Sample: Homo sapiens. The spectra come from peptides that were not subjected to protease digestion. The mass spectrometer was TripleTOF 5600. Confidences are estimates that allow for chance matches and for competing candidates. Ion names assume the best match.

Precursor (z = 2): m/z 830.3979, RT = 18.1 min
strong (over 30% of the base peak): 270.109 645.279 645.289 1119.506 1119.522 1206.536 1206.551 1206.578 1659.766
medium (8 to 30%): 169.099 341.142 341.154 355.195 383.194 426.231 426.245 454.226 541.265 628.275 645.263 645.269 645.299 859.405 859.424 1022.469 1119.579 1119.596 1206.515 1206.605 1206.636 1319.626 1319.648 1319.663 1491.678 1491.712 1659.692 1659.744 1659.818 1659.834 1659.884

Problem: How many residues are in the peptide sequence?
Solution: 15 residues in total.

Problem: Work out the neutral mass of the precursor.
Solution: The expression (m/z − 1.00728) × 2 evaluates to 1658.781 Da.

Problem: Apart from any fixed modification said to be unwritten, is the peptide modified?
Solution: The answer is no.

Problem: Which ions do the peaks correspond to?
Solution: y5 (645.28) | y7 (859.42) | y8 (1022.47) | y9 (1119.52) | y10 (1206.55) | y11 (1319.65) | y13 (1491.71) | b2 (169.10) | b4 (341.14) | b5 (454.23) | b6 (541.27) | a5 (426.23) | precursor (1659.77) | int. PGD (270.11)

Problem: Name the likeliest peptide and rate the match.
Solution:
1. APGDISPYTIPEEDR [confident, 99%]

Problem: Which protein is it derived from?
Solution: Importin-7 (IPO7, O95373), residues 74 to 88.